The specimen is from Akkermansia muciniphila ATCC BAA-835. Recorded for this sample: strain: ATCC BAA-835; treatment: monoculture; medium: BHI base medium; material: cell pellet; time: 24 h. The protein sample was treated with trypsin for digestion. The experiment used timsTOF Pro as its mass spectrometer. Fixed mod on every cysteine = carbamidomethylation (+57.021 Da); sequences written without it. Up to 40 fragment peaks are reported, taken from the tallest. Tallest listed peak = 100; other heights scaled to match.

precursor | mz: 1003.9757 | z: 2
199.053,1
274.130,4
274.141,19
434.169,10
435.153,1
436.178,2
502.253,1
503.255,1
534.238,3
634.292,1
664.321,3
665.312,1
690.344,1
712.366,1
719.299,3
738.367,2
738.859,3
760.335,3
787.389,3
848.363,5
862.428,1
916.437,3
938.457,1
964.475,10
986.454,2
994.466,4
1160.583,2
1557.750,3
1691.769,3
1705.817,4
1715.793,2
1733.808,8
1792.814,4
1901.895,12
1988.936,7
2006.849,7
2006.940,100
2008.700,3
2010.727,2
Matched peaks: 274.14: y3; 434.17: y4; 502.25: b5; 665.31: b6; 719.30: y7; 787.39: b15 2+; 964.48: b9; 1160.58: b11; 1691.77: y16; 1705.82: a16; 1715.79: b16-H2O; 1733.81: b16; 1792.81: y17; 1901.90: b18; 2006.94: prec
Plausible peptides:
  TLTGEYNGKPVQGEVCPAS: 0.99
Modifications: only the fixed ones; Chemical formula: C85H135N23O31S; Calculated mass: 2005.9415 Da; Precursor error: -2.3 ppm; Bond coverage: 10 of 18; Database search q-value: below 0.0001; Observed mass: 2005.937 Da; Order not shown by the fragments: T1-L2, G4-E5, N7-K9, P10-V11, G13-V15, P17-A18